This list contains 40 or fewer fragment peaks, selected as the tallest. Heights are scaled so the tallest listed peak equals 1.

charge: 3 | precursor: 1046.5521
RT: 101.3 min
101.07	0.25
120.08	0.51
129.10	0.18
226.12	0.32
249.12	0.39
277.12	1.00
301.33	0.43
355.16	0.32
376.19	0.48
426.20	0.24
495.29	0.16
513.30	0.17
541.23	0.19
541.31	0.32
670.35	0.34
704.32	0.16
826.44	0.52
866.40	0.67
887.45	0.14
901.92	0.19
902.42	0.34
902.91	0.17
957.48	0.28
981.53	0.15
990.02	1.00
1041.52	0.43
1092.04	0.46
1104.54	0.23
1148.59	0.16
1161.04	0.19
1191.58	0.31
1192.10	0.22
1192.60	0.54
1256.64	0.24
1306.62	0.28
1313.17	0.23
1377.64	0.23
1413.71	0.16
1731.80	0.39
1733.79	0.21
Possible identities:
1) ALQSLLESLTCPPYTPTQHLEREQALAK (confidence 90%)
Modified residues: none | Monoisotopic mass: 3136.6227 Da | Share of listed intensity explained: 31% | Bonds covered: 7 of 27 | Protein: CYFIP-related Rac1 interactor A (Cyria, Q8BHZ0) | Position in protein: 102-129 | Protein's organism: Mus musculus | Neutral mass: 3136.634 Da | Order not shown by the fragments: A1-L5, L6-E7, P13-K28
Assignments:
101.07 → Q immonium
129.10 → y1-H2O
495.29 → b5-H2O
513.30 → b5
990.02 → y17 2+
1041.52 → y18 2+
1092.04 → y19 2+
1148.59 → y20 2+
1192.10 → y21 2+
1192.60 → y21 2+ M+1
1256.64 → b12
1313.17 → y23 2+
Probably co-isolated: FEVAQELTLSSEAPQEADSFMGVESGHIK/3 at m/z 1046.16, with b2 277.12, b3 376.19, y5 541.31, y6 670.35, b6 704.32, y8 826.44, y9 957.48, y10 1104.54, y11 1191.58, y13 1377.64, y16 1731.80

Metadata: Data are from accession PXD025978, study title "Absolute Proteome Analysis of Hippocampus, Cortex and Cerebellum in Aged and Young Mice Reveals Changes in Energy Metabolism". Biological source: Mus musculus. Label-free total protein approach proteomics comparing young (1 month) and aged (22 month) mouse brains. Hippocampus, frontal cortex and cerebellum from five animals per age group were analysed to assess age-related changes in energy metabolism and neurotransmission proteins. Experimental condition: strain: C57BL/10J; extract: SDS lysate, MED FASP LysC and trypsin digest. Protease for the digest: trypsin. Tandem mass spectra were obtained on Q Exactive HF by means of HCD fragmentation.